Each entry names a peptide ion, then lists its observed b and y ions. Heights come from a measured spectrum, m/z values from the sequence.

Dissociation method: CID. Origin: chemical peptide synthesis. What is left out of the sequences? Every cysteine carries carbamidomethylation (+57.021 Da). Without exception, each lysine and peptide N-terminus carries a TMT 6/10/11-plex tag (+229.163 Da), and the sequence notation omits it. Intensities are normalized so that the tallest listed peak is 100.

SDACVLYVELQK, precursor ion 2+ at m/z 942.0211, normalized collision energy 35
317.202; 5 [b1]
376.276; 31 [y1]
432.229; 57 [b2]
503.266; 17 [b3]
504.334; 29 [y2]
617.418; 54 [y3]
663.297; 61 [b4]
746.461; 67 [y4]
762.365; 75 [b5]
845.529; 68 [y5]
875.449; 100 [b6]
1008.593; 90 [y6]
1038.513; 78 [b7]
1121.677; 79 [y7]
1137.581; 54 [b8]
1220.745; 26 [y8]
1266.624; 51 [b9]
1379.708; 21 [b10]
1380.776; 30 [y9]
1451.813; 48 [y10]
1507.766; 16 [b11]
1566.840; 9 [y11]

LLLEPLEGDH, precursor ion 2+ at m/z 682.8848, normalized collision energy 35
271.104; 7 [y2]
328.125; 18 [y3]
343.254; 18 [b1]
456.338; 25 [b2]
457.168; 14 [y4]
511.761; 14 [y9++]
569.422; 36 [b3]
570.252; 11 [y5]
667.305; 54 [y6]
698.465; 100 [b4]
795.518; 7 [b5]
796.347; 7 [y7]
908.602; 25 [b6]
909.431; 18 [y8]
1022.515; 11 [y9]
1037.644; 43 [b7]
1094.666; 11 [b8]
1209.693; 82 [b9]

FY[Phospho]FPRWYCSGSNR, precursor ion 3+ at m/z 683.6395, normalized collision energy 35
289.162; 2 [y2]
340.643; 1 [y6++]
376.194; 19 [y3]
377.239; 11 [b1]
433.215; 11 [y4]
510.749; 100 [b5++]
515.214; 2 [y8++]
520.247; 21 [y5]
593.265; 9 [y9++]
603.789; 13 [b6++]
620.268; 30 [b2]
641.791; 20 [y10++]
685.320; 8 [b7++]
715.325; 5 [y11++]
765.336; 16 [b8++]
767.337; 38 [b3]
808.852; 3 [b9++]
836.840; 19 [y12++]
843.341; 44 [y7]
864.389; 6 [b4]
880.878; 22 [b11++]
937.900; 42 [b12++]
1020.491; 5 [b5]
1029.421; 70 [y8]
1206.570; 4 [b6]

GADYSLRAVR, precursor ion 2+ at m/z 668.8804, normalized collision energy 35
274.187; 2 [y2]
287.192; 3 [b1]
345.224; 6 [y3]
358.229; 5 [b2]
432.756; 14 [y7++]
473.256; 100 [b3]
490.270; 2 [y8++]
496.772; 8 [b7++]
501.326; 2 [y4]
532.290; 4 [b8++]
581.825; 24 [b9++]
614.410; 5 [y5]
636.319; 21 [b4]
701.442; 2 [y6]
723.351; 5 [b5]
836.435; 5 [b6]
864.505; 59 [y7]
979.532; 2 [y8]
992.536; 6 [b7]
1063.573; 6 [b8]
1162.642; 16 [b9]